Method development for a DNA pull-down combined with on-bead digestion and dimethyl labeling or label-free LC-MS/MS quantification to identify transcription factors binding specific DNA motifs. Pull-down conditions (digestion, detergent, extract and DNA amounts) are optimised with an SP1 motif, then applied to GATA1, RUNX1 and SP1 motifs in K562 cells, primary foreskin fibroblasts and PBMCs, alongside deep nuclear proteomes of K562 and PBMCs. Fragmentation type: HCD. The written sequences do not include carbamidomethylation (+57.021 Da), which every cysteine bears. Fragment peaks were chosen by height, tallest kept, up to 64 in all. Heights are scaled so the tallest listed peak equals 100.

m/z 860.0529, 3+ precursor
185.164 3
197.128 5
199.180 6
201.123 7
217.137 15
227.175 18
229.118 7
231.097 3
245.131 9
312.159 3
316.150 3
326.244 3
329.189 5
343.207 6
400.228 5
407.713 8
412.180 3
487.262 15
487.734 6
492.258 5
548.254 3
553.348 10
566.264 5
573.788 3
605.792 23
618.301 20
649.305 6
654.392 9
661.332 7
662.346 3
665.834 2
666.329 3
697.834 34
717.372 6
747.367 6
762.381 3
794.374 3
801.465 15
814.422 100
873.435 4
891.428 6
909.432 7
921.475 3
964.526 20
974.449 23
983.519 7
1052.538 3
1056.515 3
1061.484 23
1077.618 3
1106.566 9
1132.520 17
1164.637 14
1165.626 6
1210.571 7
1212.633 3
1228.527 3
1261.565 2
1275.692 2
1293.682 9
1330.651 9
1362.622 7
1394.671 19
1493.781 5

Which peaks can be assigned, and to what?
y8 = 814.42 | y9 = 974.45 | y10 = 1061.48 | y6 = 618.30 | y11 = 1132.52 | a2 = 217.14 | y5 = 487.26 | b2 = 245.13 | y8++ = 407.71 | b6-H2O = 661.33 | b8 = 909.43 | y13 = 1362.62 | b8-H2O = 891.43 | y7 = 717.37 | y9++ = 487.73 | b5 = 566.26 | PV internal = 197.13 | y4 = 400.23 | y3 = 329.19 | TE internal = 231.10 | b9 = 1056.52 | b5-H2O = 548.25 | b7-H2O = 762.38 | y12 = 1261.57

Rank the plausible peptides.
  MLYGTITEFCTEASCPVMSAGPR, 0.99

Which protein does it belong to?
MOB kinase activator 1A (MOB1A, Q9H8S9), residues 70 to 92.

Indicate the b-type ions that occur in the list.
b2, b5, b8 and b9.

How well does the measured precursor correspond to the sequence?
Theoretical m/z = 860.0530, thus error = -0.1 ppm.

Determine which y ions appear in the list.
y3, y4, y5, y6, y7, y8, y9, y10, y11, y12 and y13.